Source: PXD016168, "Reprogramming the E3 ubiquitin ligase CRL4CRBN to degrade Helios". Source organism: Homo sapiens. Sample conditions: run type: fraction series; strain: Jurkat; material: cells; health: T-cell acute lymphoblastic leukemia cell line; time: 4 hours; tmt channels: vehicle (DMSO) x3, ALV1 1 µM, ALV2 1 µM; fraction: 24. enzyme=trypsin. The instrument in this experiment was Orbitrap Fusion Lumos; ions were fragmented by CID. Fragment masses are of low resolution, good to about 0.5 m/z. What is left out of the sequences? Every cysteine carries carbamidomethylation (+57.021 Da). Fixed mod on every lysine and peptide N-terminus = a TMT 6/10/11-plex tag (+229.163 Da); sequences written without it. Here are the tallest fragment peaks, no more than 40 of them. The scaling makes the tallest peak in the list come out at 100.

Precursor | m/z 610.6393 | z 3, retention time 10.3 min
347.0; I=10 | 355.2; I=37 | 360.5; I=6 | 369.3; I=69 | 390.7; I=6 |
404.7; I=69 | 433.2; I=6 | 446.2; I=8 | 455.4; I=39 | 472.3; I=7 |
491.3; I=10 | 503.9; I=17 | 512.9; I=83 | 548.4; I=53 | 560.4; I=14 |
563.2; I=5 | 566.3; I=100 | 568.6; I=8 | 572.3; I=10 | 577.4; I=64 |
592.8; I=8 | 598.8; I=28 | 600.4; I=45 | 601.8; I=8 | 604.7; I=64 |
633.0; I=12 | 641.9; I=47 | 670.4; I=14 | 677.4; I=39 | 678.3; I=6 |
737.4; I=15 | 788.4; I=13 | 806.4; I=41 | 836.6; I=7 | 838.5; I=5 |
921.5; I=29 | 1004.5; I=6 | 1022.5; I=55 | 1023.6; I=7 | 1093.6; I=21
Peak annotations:
- y2 +KD, 491.3
- y3 +G, 548.4
- y4 +E, 677.4
- y5 +E, 806.4
- y6 +D, 921.5
- y7 +T, 1022.5
- y8 +A, 1093.6
- b3 +GAN, 472.3
- b4 +Q, 600.4
- b5 +H, 737.4
- b5^2, 369.3
- b6^2 +A, 404.7
- b7^2 +T, 455.4
- b8^2 +D, 512.9
- b9^2 +E, 577.4
- b10^2 +E, 641.9
- b11^2 +G, 670.4
- b12^3 +K, 566.3
- y5-H2O, 788.4
- y7-H2O, 1004.5
- b7-H2O^2, 446.2
- b8-H2O^2, 503.9
- b10-H2O^2, 633.0
- a4, 572.3
- precursor-H2O^3, 604.7
- y4 iso1, 678.3
- y7 iso1, 1023.6
Candidate: GANQHATDEEGKD
Estimated confidence: confident
Calculated mass: 1828.8957 Da
Backbone bonds with an ion: 10 of 12
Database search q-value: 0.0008
Measured neutral mass: 1828.896 Da
Specificity: one end was not made by the enzyme